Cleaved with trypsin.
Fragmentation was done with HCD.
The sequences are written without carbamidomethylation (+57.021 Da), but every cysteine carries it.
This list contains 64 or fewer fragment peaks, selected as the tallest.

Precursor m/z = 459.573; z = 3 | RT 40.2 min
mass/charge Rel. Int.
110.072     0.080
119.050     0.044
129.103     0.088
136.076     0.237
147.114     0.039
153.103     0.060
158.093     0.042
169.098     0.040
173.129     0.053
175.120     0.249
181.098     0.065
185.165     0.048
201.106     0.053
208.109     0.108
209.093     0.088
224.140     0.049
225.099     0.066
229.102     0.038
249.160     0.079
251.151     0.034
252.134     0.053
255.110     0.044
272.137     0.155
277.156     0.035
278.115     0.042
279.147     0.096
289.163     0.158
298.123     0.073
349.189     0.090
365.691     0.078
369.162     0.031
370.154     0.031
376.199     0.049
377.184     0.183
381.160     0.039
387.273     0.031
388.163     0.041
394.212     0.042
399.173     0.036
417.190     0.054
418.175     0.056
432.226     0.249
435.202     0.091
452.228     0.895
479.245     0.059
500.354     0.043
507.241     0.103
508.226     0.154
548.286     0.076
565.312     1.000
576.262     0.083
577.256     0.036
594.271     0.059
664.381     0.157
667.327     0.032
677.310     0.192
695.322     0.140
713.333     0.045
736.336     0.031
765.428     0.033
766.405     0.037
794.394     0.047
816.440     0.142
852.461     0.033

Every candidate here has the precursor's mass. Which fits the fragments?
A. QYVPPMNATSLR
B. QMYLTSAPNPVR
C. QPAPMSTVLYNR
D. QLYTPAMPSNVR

Result: C, QPAPMSTVLYNR. Compare the matched b and y ions: 1 for A, 1 for B, 9 for C and 1 for D.

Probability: 0.99
Peak annotations: 175.120 = y_1 | 289.163 = y_2 | 452.228 = y_3 | 565.312 = y_4 | 664.381 = y_5 | 765.428 = y_6 | 852.461 = y_7 | 394.212 = b_4 | 713.333 = b_7 | 158.093 = y_1-17 | 272.137 = y_2-17 | 435.202 = y_3-17 | 548.286 = y_4-17 | 208.109 = b_2-18 | 209.093 = b_2-17 | 279.147 = b_3-18 | 376.199 = b_4-18 | 377.184 = b_4-17 | 507.241 = b_5-18 | 508.226 = b_5-17 | 594.271 = b_6-18 | 695.322 = b_7-18 | 794.394 = b_8-18 | 169.098 = int(PA) | 201.106 = int(PM-28) | 229.102 = int(PM) | 249.160 = int(LY-28) | 277.156 = int(LY) | 278.115 = int(YN) | 136.076 = imm(Y)